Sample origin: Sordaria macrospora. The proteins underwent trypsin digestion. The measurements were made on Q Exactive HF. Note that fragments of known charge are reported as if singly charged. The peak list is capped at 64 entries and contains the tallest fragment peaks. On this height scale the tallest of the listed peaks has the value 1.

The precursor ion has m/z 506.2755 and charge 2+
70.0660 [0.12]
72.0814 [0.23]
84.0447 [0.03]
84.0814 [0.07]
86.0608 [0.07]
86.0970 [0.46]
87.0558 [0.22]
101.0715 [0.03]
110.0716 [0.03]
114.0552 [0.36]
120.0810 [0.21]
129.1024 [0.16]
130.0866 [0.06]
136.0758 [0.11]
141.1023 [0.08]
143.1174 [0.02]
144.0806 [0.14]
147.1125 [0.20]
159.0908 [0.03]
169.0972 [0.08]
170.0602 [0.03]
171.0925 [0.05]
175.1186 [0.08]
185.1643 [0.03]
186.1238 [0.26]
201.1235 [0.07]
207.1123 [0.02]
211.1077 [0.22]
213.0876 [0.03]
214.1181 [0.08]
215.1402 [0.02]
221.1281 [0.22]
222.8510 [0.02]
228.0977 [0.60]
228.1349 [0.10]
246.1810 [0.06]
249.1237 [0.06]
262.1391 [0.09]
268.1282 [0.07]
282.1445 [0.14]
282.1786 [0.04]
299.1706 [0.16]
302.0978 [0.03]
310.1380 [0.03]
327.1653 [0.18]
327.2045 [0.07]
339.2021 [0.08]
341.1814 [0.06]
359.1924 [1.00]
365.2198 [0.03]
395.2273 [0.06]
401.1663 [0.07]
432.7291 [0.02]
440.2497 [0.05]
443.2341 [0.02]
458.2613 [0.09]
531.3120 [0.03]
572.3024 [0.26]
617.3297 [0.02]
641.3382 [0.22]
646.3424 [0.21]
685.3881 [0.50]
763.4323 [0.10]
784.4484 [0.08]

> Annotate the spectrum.
147.1125 (y1+) | 262.1391 (y2+) | 359.1924 (y3+) | 458.2613 (y4+) | 572.3024 (y5+) | 685.3881 (y6+) | 784.4484 (y7+) | 114.0552 (b1+) | 228.0977 (b2+) | 327.1653 (b3+) | 440.2497 (b4+) | 129.1024 (y1-H2O+) | 130.0866 (y1-NH3+) | 341.1814 (y3-H2O+) | 310.1380 (b3-NH3+) | 86.0608 (a1+) | 299.1706 (a3+) | 186.1238 (internal NV-CO) | 213.0876 (internal PD) | 214.1181 (internal NV) | 228.1349 (internal LN) | 327.2045 (internal NVL) | 70.0660 (P immonium) | 72.0814 (V immonium) | 84.0814 (K-NH3 immonium) | 86.0970 (L/I immonium) | 87.0558 (N immonium)

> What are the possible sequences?
- [Acetyl]-ANVLNVPDK - 99%